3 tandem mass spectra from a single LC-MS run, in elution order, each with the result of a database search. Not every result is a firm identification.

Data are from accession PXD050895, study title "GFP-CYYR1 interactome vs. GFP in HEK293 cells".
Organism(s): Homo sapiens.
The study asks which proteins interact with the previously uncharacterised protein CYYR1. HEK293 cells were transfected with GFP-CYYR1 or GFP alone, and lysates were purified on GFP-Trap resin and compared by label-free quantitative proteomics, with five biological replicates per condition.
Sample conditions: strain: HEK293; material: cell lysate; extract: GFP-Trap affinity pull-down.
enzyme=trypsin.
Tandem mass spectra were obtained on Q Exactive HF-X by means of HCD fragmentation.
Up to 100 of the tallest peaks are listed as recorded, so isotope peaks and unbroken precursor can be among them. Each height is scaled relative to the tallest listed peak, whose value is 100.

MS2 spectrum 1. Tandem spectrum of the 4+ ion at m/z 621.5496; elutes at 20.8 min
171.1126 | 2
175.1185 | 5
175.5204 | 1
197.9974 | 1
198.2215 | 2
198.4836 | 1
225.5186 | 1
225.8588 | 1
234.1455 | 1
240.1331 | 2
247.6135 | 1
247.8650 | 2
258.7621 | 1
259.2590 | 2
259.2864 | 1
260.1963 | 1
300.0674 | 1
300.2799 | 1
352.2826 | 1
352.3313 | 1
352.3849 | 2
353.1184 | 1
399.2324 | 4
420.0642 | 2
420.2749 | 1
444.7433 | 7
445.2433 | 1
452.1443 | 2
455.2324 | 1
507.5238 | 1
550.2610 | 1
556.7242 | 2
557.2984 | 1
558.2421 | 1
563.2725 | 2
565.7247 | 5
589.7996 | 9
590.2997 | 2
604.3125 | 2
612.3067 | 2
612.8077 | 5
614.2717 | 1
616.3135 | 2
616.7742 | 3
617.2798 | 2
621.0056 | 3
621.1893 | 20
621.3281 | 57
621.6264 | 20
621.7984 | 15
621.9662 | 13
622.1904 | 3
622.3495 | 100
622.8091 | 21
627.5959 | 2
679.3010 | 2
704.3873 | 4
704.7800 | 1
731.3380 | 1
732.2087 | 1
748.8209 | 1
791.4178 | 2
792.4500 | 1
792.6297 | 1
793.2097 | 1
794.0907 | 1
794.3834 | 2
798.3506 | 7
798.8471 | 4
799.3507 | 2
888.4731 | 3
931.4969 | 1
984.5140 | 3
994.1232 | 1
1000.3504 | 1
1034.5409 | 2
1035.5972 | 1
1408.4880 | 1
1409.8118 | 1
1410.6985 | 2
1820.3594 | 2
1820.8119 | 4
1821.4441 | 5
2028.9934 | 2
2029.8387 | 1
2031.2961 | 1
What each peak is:
704.3873 → y6
791.4178 → y7
888.4731 → y8
444.7433 → y8++
171.1126 → b2
616.7742 → b11++
798.3506 → b14++
445.2433 → y8++ isotope
617.2798 → b11++ isotope
798.8471 → b14++ isotope
799.3507 → b14++ 2nd isotope
Potential peptides:
  VAMNKEHHNGNFTDPSSVNEKK, 0.60

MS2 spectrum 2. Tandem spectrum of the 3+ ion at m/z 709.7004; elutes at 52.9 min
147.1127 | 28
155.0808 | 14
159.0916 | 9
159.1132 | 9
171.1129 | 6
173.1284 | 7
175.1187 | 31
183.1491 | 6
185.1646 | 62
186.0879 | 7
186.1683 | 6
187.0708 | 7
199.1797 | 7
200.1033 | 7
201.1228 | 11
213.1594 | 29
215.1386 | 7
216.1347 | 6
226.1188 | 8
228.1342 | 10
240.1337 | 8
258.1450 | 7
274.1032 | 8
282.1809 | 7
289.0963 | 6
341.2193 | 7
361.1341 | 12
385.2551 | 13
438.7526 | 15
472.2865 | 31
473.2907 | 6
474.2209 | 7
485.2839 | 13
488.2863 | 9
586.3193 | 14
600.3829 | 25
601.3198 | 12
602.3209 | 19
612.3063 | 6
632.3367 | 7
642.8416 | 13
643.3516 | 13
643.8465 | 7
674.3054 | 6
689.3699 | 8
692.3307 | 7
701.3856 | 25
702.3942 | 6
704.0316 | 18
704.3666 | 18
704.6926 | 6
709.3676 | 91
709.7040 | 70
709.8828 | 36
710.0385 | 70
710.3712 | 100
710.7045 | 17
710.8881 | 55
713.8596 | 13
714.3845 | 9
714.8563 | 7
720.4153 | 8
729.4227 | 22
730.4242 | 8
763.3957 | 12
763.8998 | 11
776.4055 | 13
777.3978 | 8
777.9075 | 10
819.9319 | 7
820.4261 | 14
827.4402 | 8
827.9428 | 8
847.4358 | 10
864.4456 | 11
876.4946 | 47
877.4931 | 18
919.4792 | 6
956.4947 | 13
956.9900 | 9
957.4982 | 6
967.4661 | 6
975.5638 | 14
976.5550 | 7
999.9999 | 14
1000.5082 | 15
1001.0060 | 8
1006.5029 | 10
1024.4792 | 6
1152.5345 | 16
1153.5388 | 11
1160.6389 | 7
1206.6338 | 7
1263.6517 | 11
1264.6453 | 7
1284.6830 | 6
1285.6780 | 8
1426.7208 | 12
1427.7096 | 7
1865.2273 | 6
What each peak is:
175.1187 → y1
385.2551 → y3
472.2865 → y4
600.3829 → y5
729.4227 → y6
876.4946 → y7
438.7526 → y7++
975.5638 → y8
488.2863 → y8++
1160.6389 → y10
1263.6517 → y11
632.3367 → y11++
1426.7208 → y12
713.8596 → y12++
763.3957 → y13++
819.9319 → y14++
956.4947 → y17++
999.9999 → y18++
216.1347 → b2
602.3209 → b6
701.3856 → b7
864.4456 → b8
967.4661 → b9
1024.4792 → b10
1152.5345 → b11
228.1342 → y4-NH3++
704.0316 → p-NH3+++
709.7040 → p+++
185.1646 → IV-CO internal
186.0879 → GQ internal
187.0708 → GE internal
213.1594 → IV internal
240.1337 → EK-H2O internal
258.1450 → EK internal
274.1032 → SGE internal
289.0963 → CGQ internal
361.1341 → SSGE internal
186.1683 → IV-CO internal isotope
473.2907 → y4 isotope
702.3942 → b7 isotope
704.3666 → p-NH3+++ isotope
710.0385 → p+++ isotope
710.3712 → p+++ 2nd isotope
710.7045 → p+++ 3rd isotope
730.4242 → y6 isotope
763.8998 → y13++ isotope
877.4931 → y7 isotope
956.9900 → y17++ isotope
957.4982 → y17++ 2nd isotope
1000.5082 → y18++ isotope
1001.0060 → y18++ 2nd isotope
1153.5388 → b11 isotope
1264.6453 → y11 isotope
Potential peptides:
  KSSGEIVYCGQVFEKSPLR, 0.99

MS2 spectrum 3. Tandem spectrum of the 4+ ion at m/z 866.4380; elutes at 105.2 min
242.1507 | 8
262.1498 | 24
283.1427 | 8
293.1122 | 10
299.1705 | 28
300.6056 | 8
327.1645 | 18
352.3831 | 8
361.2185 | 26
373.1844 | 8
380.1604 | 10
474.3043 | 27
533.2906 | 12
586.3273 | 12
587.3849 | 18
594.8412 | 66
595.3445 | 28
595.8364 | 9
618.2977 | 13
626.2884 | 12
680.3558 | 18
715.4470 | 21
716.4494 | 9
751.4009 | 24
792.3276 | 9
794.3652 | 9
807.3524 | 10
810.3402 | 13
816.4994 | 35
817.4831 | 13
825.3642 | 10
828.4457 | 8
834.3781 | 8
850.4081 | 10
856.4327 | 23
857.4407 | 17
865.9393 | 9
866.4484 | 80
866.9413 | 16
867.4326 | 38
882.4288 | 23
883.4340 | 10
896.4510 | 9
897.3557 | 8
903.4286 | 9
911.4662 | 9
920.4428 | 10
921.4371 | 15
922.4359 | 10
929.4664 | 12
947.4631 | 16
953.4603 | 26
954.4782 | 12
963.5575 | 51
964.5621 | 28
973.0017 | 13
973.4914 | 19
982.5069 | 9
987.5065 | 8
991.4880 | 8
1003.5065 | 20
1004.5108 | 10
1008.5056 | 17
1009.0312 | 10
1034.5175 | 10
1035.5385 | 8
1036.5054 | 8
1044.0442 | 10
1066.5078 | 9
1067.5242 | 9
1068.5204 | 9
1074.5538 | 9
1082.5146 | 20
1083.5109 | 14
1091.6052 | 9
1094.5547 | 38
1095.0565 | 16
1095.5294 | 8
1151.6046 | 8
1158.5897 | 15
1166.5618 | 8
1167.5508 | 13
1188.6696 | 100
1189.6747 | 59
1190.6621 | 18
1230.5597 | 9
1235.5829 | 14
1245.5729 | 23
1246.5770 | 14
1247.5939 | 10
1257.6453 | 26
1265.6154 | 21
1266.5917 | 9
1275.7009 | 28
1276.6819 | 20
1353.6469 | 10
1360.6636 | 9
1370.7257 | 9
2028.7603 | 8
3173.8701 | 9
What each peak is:
262.1498 → y2
361.2185 → y3
474.3043 → y4
587.3849 → y5
715.4470 → y6
816.4994 → y7
963.5575 → y8
1091.6052 → y9
1188.6696 → y10
594.8412 → y10++
1275.7009 → y11
825.3642 → b8
1066.5078 → b10
1265.6154 → b12
586.3273 → y10-NH3++
1034.5175 → y18-NH3++
327.1645 → b4-H2O
807.3524 → b8-H2O
920.4428 → b9-H2O
1360.6636 → b13-H2O
373.1844 → PQF internal
595.3445 → y10++ isotope
716.4494 → y6 isotope
964.5621 → y8 isotope
1189.6747 → y10 isotope
Potential peptides:
  SGSISYTELQQALSQM(+15.99)GYNLSPQFTQLLVSR, 0.90